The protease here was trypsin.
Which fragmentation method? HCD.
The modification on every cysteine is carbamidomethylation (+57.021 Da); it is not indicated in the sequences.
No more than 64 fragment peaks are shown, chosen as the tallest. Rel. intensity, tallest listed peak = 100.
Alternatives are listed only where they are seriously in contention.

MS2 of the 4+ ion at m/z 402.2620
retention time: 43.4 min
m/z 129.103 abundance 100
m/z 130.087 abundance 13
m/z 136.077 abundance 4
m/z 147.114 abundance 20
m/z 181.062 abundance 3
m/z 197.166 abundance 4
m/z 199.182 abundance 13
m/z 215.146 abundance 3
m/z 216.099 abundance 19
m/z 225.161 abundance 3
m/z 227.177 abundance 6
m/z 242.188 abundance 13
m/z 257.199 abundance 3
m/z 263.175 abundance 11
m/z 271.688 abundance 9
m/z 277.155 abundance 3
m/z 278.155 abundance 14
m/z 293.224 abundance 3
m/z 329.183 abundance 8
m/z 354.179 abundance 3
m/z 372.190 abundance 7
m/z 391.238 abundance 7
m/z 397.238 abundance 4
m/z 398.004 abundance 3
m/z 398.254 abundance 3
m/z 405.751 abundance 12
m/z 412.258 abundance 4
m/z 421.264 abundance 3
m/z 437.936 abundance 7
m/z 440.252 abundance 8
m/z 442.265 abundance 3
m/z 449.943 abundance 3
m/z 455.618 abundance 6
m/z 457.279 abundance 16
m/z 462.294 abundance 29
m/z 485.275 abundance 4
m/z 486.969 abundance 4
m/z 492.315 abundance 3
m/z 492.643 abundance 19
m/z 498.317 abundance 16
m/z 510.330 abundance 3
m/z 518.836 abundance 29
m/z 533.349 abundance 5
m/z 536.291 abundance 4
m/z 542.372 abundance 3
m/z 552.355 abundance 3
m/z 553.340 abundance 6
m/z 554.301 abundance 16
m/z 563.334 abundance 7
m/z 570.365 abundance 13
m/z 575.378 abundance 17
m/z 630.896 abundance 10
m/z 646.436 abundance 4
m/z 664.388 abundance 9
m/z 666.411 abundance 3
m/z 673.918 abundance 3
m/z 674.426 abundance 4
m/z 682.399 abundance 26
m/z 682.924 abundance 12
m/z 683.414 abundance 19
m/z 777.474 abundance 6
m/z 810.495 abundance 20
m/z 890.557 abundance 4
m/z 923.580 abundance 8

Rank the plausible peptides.
- LKSQILLKKYLMK [99%]

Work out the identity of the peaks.
y1-18 (129.103), y1-17 (130.087), Y immonium (136.077), y1 (147.114), internal IL-28 (199.182), internal SQ (216.099), b2-17 (225.161), internal IL (227.177), b2 (242.188), internal KK (257.199), internal YL (277.155), y2 (278.155), internal SQI (329.183), y3 (391.238), y6-17(2+) (397.238), parent-17(4+) (398.004), parent-17(4+) isotope (398.254), y6(2+) (405.751), b4-17 (440.252), y11(3+) (455.618), b4 (457.279), y7(2+) (462.294), y12(3+) (498.317), y8(2+) (518.836), internal LKKY (533.349), y4-18 (536.291), a5 (542.372), b5-18 (552.355), b5-17 (553.340), y4 (554.301), b5 (570.365), y9(2+) (575.378), y10-17(2+) (630.896), y11-18(2+) (673.918), y11-18(2+) isotope (674.426), y5 (682.399), y11(2+) (682.924), y6 (810.495), y7 (923.580)